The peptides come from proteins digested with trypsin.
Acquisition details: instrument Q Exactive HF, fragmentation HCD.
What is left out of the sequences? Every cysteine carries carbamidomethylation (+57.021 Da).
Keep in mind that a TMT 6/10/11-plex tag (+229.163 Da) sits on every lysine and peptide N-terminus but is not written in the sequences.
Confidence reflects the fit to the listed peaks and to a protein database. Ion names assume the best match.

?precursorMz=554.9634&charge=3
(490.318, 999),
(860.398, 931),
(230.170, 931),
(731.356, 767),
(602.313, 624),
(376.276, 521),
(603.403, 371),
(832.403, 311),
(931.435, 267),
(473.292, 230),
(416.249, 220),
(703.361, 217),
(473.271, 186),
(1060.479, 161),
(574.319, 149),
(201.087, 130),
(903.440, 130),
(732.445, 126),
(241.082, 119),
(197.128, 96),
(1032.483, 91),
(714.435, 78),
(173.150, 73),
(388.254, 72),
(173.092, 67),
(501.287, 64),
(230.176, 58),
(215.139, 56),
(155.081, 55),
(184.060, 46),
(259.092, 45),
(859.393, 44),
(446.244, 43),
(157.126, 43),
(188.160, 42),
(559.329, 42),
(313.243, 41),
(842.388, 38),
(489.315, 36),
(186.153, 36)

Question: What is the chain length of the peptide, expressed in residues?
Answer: It has 10 residues.

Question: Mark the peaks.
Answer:
376.276	y1
490.318	y2
603.403	y3
732.445	y4
416.249	b1
473.271	b2
602.313	b3
731.356	b4
860.398	b5
931.435	b6
1060.479	b7
473.292	y2-NH3
714.435	y4-H2O
842.388	b5-H2O
388.254	a1
574.319	a3
703.361	a4
832.403	a5
903.440	a6
1032.483	a7
173.092	internal EA-CO
201.087	internal EA
241.082	internal EE-H2O
259.092	internal EE
230.170	tag ion

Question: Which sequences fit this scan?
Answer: WGEEEAELNK
Reliability: 0.99

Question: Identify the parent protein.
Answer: Cysteine--tRNA ligase, cytoplasmic (CARS1, P49589), residues 483 to 492.